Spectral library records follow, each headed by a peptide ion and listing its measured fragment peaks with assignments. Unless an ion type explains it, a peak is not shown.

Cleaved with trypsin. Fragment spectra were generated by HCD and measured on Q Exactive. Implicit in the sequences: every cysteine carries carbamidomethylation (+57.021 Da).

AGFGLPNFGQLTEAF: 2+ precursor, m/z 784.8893
(120.081 : 0.87) [imm(F)]
(166.086 : 0.81) [y1]
(197.128 : 0.19) [internal-LT-H2O]
(203.102 : 0.09) [internal-TE-CO]
(212.103 : 0.09) [internal-PN]
(215.139 : 0.08) [internal-LT]
(231.096 : 0.21) [internal-TE]
(237.123 : 0.51) [y2]
(242.150 : 0.09) [internal-QL]
(262.118 : 0.10) [internal-NF]
(299.171 : 0.17) [internal-GQL]
(302.133 : 0.12) [internal-TEA]
(305.160 : 0.10) [a4]
(318.180 : 0.12) [internal-FGL]
(333.155 : 0.41) [b4]
(359.173 : 0.10) [internal-PNF]
(375.203 : 0.10) [internal-GFGL]
(418.244 : 1.00) [a5]
(446.239 : 0.58) [b5]
(544.250 : 0.26) [internal-PNFGQ]
(629.340 : 0.09) [a7]
(640.312 : 0.15) [b7-NH3]
(657.335 : 0.30) [b7]
(989.490 : 0.18) [b10]
(1102.571 : 0.16) [b11]
(1123.540 : 0.30) [y10]
(1185.607 : 0.09) [b12-H2O]
Assignment confidence: almost certain